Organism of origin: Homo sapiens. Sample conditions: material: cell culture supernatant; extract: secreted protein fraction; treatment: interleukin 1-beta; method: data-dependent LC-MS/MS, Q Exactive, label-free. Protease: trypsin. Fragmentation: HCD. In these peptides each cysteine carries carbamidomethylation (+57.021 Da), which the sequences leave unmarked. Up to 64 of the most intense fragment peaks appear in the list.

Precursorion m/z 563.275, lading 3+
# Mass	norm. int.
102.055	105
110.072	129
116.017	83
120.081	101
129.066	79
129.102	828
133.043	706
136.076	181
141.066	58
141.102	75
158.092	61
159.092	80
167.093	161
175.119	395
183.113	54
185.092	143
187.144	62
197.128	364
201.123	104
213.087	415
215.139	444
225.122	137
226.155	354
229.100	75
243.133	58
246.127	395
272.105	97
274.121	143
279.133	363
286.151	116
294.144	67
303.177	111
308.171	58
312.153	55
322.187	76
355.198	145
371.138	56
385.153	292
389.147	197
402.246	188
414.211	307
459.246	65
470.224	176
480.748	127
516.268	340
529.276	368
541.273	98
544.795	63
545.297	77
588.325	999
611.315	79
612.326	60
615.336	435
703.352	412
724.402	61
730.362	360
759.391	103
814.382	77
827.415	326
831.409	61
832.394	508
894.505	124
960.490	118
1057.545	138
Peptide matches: {"ELCLDPKEN[+0.9840]WVQR": 0.99}
Mods: deamidation on N9 | Formula: C73H114N20O24S | Monoisotopic mass: 1686.8036 Da | Explained intensity: 48% | Cleavages seen: 9 of 12 | Protein's organism: Homo sapiens | Observed mass: 1686.803 Da | Stretches of unproven order: E1-L2, C3-D5
Peak assignments:
a1 102.06
imm. C(cam) 133.04
y1-NH3 158.09
imm. W 159.09
y1 175.12
a2 215.14
b2-H2O 225.12
b2 243.13
y2-NH3 286.15
y2 303.18
PKE internal 355.20
b3-H2O 385.15
CLD internal 389.15
y3 402.25
WVQ internal 414.21
DPKE internal 470.22
y7++ 480.75
y8++ 529.28
y4 588.33
y5 703.35
y6-H2O 814.38
y6 832.39
y7 960.49
y8 1057.55